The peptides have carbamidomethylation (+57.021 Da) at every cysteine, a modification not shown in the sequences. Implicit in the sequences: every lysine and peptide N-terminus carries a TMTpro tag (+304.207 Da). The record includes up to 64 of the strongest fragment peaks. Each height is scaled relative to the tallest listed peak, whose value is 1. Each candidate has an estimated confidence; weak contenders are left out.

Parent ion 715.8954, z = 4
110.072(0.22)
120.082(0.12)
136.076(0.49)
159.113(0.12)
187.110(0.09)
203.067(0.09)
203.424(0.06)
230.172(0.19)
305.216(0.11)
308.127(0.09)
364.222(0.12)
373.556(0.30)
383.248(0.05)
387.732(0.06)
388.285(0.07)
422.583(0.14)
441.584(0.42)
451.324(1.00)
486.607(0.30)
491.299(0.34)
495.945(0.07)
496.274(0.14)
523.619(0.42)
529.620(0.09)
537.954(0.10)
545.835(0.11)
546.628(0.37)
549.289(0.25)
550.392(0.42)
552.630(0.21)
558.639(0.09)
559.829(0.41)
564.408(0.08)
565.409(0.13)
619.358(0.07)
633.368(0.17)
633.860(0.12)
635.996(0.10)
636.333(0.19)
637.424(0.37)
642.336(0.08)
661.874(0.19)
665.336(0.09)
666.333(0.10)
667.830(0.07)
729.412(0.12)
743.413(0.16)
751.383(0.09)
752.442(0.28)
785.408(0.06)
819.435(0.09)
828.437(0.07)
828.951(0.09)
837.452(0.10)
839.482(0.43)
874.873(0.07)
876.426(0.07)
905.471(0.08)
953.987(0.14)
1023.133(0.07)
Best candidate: EDKHFGYTSYSVSNSVK
ID confidence: 90%
Modifications: only the fixed ones
Elemental formula: C110[13C]21H201N25[15N]6O39
Matched intensity: 56%
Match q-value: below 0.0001
Source protein: Cathepsin B (Ctsb, P10605)
Location: 221-237
Neutral mass: 2859.552 Da
Marked peaks: 110.072 [imm. H], 120.082 [imm. F], 136.076 [imm. Y], 159.113 [internal SV-CO], 187.110 [internal SV], 305.216 [whole tag], 373.556 [b4+++], 422.583 [b5+++], 441.584 [b6+++], 451.324 [y1], 491.299 [b3++], 495.945 [b7+++], 529.620 [b8+++], 549.289 [b2], 550.392 [y2], 558.639 [b9+++], 559.829 [b4++], 633.368 [b5++], 637.424 [y3], 661.874 [b6++], 743.413 [b7++], 785.408 [b8-NH3++], 828.437 [b9-H2O++], 828.951 [b9-NH3++], 837.452 [b9++], 953.987 [b11-NH3++]

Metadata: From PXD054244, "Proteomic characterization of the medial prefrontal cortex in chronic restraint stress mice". Taxon: Mus musculus. Conditions of this sample: material: medial prefrontal cortex. Cleavage enzyme: trypsin. MS used: Orbitrap Fusion Lumos.